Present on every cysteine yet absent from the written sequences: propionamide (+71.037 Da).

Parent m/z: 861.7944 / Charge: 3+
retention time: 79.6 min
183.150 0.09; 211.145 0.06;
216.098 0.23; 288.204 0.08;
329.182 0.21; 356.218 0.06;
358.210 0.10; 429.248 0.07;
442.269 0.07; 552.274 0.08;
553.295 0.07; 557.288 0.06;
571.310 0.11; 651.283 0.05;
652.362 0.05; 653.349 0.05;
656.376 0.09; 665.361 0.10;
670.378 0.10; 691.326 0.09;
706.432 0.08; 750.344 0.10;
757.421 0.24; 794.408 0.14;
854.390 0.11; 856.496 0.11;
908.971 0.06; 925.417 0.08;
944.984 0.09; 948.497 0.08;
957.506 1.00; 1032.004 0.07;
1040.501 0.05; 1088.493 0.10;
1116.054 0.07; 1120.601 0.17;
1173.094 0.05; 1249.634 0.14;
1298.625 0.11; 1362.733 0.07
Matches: {"SQLLEVPPQTQLEYTVTNLAGGPK": "99%"}
Theoretical neutral mass: 2582.3592 Da
Mass error: +0.8 ppm
Share of listed intensity explained: 67%
Source protein: Lysophosphatidic acid phosphatase type 6 (ACP6, A6H757)
Residues: 79-102
Species: Bos taurus
Neutral mass: 2582.361 Da
Residues the ladder does not order: S1-Q2, P8-Q11, Y14-T15, N18-L19, G21-K24
Matched peaks:
y18²⁺	957.506
y8	757.421
b2	216.098
b3	329.182
y11	1120.601
y12	1249.634
b5	571.310
y9	856.496
y4	358.210
b6	670.378
int. PPQTQL	665.361
y7	656.376
y18-H2O²⁺	948.497
y13	1362.733
b5-H2O	553.295
b4	442.269
y5	429.248
int. LLE	356.218
y17²⁺	908.971
b6-NH3	653.349
b6-H2O	652.362

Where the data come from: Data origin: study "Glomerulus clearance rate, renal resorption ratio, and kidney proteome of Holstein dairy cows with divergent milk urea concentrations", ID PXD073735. Taxonomy: Bos taurus. Digestion was done with trypsin. The experiment used Q Exactive HF as its mass spectrometer.